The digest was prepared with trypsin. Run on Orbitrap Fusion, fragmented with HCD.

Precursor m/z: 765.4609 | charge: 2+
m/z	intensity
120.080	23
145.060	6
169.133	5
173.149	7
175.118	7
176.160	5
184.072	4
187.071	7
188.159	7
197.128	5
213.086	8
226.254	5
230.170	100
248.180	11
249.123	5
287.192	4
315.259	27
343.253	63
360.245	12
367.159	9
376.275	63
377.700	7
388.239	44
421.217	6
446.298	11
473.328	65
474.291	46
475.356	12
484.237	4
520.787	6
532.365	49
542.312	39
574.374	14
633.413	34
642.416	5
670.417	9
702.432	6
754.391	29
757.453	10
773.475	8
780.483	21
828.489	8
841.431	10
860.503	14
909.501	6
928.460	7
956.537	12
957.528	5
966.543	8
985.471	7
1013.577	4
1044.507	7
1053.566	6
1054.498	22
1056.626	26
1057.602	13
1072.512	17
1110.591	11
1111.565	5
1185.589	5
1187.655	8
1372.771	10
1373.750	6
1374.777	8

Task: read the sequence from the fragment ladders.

The 2+ precursor ion, m/z 765.4609, has neutral mass 1528.907 Da.

y ions, from the C-terminus, starting at water plus a proton (19.018):
y1 376.275: +357.257 = K(+229.16)
y2 473.328: +97.053 = P
y3 574.374: +101.046 = T
y4 702.432: +128.058 = Q
y5 773.475: +71.043 = A
y6 860.503: +87.028 = S
y8 1056.626: +196.123 = maybe P + V; order not shown
y9 1187.655: +131.029 = M
How far from the last y ion to MH+? 342.26 = L/I with the terminal +229.16

b ladder, starting at 1.007 for a proton, read from the N-terminus:
b1 343.253: +342.246 = L/I with the terminal +229.16
b2 474.291: +131.038 = M
b4 670.417: +196.126 = maybe P + V; order not shown
b5 757.453: +87.036 = S
b6 828.489: +71.036 = A
b7 956.537: +128.048 = Q
b8 1057.602: +101.065 = T
Remainder from the last b ion to MH+ minus water: 454.30 = maybe K(+229.16) + P; order not shown

Together the steps give [+229.1629]-LM[196.126 Da]SAQTPK[+229.1629], with each open stretch written as its mass. L = Leu or Ile.

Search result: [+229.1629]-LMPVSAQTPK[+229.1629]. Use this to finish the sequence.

Gap 196.126 -> PV (196.121)
Peptide mass: 1528.905 Da (calculated).

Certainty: 99%
Assigned peaks: 230.170 -> tag ion, 473.328 -> y2, 343.253 -> b1, 376.275 -> y1, 474.291 -> b2, 315.259 -> a1, 1056.626 -> y8, 860.503 -> y6, 574.374 -> y3, 1057.602 -> b8, 956.537 -> b7, 446.298 -> a2, 757.453 -> b5, 670.417 -> b4, 1187.655 -> y9, 773.475 -> y5, 828.489 -> b6, 702.432 -> y4, 642.416 -> a4